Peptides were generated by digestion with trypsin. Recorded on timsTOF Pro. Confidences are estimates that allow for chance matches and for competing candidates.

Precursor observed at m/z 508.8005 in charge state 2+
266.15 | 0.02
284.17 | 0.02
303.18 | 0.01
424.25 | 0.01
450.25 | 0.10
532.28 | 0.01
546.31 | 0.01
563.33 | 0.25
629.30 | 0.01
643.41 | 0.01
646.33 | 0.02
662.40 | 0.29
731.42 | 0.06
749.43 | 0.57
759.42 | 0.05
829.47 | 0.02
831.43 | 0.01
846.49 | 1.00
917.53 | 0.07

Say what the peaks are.
303.18 [y2] | 450.25 [y3] | 546.31 [y4-NH3] | 563.33 [y4] | 662.40 [y5] | 731.42 [y6-H2O] | 749.43 [y6] | 829.47 [y7-NH3] | 846.49 [y7] | 917.53 [y8]

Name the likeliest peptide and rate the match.
VAPSVLFQR
ID confidence: 0.99

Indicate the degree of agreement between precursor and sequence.
Error in ppm: +4.9 (calculated m/z 508.7980).

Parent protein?
MARVEL domain-containing protein (L915_10788, W2GPH2), residues 150 to 158; number of other genes with the same peptide: 4.